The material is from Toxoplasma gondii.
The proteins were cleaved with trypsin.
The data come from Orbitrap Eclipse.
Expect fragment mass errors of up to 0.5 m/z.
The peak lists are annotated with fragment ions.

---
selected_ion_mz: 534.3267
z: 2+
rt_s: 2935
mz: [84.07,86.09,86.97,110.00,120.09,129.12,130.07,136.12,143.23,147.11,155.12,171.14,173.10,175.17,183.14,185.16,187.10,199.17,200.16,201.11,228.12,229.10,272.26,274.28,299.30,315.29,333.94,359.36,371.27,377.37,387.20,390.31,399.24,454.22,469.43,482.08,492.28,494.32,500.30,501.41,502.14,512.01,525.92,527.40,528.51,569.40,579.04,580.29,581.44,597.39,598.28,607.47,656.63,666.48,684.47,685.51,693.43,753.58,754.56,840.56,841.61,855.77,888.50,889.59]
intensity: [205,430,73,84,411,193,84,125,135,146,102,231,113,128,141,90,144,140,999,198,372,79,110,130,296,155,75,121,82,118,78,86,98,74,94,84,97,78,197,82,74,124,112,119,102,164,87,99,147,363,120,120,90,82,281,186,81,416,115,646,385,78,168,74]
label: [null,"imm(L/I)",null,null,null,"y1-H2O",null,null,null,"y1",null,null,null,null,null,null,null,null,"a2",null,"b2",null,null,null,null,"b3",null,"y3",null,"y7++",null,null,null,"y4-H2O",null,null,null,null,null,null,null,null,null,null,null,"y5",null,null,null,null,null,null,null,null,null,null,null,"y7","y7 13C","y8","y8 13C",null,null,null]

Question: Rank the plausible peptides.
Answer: NISPSPIVLK
Probability correct: 0.99